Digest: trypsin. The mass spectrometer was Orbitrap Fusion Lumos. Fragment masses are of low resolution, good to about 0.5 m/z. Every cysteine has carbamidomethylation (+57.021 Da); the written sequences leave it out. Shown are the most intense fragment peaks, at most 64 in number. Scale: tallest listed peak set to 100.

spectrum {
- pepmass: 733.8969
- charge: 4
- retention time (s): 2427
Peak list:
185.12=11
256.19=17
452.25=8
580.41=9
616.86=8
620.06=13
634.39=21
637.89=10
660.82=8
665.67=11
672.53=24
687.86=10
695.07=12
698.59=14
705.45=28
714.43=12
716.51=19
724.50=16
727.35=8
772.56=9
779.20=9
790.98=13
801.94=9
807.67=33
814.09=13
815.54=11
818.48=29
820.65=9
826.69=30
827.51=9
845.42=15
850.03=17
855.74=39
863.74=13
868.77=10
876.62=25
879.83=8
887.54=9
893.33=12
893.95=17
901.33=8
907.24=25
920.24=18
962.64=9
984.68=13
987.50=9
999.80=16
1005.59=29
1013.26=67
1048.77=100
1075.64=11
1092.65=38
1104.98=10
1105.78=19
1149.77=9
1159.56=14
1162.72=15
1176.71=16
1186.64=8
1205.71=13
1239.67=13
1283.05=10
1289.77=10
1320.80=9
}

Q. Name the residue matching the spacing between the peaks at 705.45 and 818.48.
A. Difference 113.03, in line with leucine or isoleucine (L/I) (residue mass 113.08).

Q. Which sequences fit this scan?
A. VGVLSGPNLAGELVAHELTASVIASEDRK
Estimated confidence: 0.99

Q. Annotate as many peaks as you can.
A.
* 1048.77 = y20^2+
* 1013.26 = y19^2+
* 855.74 = y25^3+
* 807.67 = y23^3+
* 818.48 = y7
* 705.45 = y6
* 634.39 = y5
* 920.24 = y17^2+
* 256.19 = b3
* 1176.71 = y11
* 999.80 = b21-H2O^2+
* 724.50 = b8
* 863.74 = y16^2+
* 984.68 = y18^2+
* 1075.64 = y10
* 1289.77 = y12
* 1283.05 = y25^2+

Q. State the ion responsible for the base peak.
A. The peak at m/z 1048.77 belongs to y20^2+, i.e. the last 20 residues (AGELVAHELTASVIASEDRK), charge 2+.

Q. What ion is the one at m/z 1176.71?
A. The annotation at m/z 1176.71 is y11, which stands for the last 11 residues (TASVIASEDRK), charge 1+.